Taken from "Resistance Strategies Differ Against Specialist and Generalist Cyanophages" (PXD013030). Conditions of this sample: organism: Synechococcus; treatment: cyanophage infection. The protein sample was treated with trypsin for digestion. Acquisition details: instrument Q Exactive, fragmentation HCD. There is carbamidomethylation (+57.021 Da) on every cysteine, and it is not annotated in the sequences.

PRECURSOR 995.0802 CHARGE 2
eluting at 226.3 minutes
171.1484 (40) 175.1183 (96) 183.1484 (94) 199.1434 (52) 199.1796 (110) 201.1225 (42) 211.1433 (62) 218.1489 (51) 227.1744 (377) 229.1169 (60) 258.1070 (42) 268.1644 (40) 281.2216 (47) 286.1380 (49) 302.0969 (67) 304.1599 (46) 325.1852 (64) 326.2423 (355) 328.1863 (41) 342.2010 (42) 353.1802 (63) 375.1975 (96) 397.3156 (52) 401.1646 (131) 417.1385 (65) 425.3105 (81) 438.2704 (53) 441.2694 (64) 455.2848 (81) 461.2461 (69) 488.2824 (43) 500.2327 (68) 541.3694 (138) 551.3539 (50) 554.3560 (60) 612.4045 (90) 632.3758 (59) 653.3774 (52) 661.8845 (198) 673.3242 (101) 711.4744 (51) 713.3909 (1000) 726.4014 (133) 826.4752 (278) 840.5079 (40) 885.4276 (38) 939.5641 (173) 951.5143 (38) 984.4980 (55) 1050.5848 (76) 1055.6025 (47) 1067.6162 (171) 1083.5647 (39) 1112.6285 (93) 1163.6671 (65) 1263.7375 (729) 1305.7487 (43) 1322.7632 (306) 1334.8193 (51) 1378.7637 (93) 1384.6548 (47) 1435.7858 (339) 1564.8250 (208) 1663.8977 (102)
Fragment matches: 175.12 is y1 +R, 304.16 is y2 +E, 375.20 is y3 +A, 488.28 is y4 +L, 713.39 is y6 +PQ, 826.48 is y7 +L, 939.56 is y8 +L, 1067.62 is y9 +Q, 1263.74 is y11 +PV, 632.38 is y11^2+, 1378.76 is y12 +D, 1435.79 is y13 +G, 1564.83 is y14 +E, 1663.90 is y15 +V, 227.17 is b2 +LL, 326.24 is b3 +V, 425.31 is b4 +V, 554.36 is b5 +E, 726.40 is b7 +GD, 1050.58 is b10 +PVQ, 1163.67 is b11 +L, 199.18 is a2, 397.32 is a4, 171.15 is internal-VV-CO, 183.15 is internal-LP-CO, 199.14 is internal-VV, 201.12 is internal-VE-CO, 211.14 is internal-LP, 229.12 is internal-VE, 286.14 is internal-VEG, 302.10 is internal-EGD, 325.19 is internal-PVQ, 328.19 is internal-VVE, 401.16 is internal-VEGD, 438.27 is internal-PVQL, 441.27 is internal-LVVE, 551.35 is internal-PVQLL
Likeliest peptide: LLVVEGDPVQLLPQLAER
Match confidence: very likely, 90%
Modifications: none
Calculated mass: 1988.1306 Da
Mass error: +7.6 ppm
Share of listed intensity explained: 74%
Backbone bonds with an ion: 14 of 17
Order not shown by the fragments: P8-V9, P13-Q14
Further peaks fit a co-eluting peptide: EQLASLGGEVVGEDYLPLGNTEVAPIIAK (3+), giving 218.15 is y2, 258.11 is b2, 541.37 is y5, 612.40 is y6, 711.47 is y7, 885.43 is b9, 984.50 is b10, 1055.60 is y10, 1083.56 is b11, 1112.63 is y11, 1322.76 is y13, 1384.65 is b14